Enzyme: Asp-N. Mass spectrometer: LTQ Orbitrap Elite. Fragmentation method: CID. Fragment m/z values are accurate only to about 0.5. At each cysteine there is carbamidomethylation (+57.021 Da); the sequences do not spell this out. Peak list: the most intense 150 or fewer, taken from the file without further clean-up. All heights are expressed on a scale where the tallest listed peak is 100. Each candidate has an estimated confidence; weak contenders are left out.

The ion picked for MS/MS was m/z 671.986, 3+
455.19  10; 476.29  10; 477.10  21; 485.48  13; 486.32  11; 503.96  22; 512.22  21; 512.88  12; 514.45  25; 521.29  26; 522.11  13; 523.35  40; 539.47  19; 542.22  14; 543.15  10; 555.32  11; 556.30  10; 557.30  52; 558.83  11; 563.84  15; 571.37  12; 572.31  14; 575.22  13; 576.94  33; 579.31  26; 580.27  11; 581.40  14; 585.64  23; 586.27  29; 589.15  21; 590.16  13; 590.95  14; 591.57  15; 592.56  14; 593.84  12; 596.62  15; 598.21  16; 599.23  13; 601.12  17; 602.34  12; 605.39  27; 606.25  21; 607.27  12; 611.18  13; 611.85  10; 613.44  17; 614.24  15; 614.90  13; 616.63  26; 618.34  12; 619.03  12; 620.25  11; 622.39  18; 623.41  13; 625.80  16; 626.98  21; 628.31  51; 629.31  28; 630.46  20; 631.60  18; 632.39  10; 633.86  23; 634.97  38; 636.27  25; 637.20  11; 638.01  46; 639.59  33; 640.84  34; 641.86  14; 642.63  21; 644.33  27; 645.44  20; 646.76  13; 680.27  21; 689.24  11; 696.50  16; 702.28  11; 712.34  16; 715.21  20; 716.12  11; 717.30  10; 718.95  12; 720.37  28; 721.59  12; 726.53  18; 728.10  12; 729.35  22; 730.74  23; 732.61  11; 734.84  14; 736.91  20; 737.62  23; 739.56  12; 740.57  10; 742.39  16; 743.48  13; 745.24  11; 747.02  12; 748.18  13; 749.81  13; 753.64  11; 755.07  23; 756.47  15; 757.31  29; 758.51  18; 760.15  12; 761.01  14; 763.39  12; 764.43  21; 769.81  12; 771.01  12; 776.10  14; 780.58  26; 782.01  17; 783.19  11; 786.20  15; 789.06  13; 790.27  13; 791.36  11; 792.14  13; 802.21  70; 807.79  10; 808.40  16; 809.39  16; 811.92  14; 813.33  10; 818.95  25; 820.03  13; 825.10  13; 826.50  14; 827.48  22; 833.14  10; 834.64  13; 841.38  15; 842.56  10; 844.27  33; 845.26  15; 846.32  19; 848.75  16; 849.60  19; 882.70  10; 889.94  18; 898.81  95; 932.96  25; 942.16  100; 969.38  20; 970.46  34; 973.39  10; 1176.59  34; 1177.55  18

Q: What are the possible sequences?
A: DTEVRNPSAAESTNSHVSL
P(correct): 0.99

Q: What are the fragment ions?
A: 455.19 y4, 542.22 y5, 557.30 y16^3+, 576.94 b11-18^2+, 628.31 b18^3+, 715.21 b6, 716.12 b6 13C, 757.31 y7, 758.51 y7 13C, 844.27 y8, 845.26 y8 13C, 898.81 b17^2+, 942.16 b18^2+, 970.46 b9, 973.39 y9

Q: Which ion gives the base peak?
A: For m/z 942.16, the assignment is b18^2+: the first 18 residues (DTEVRNPSAAESTNSHVS), charge 2+.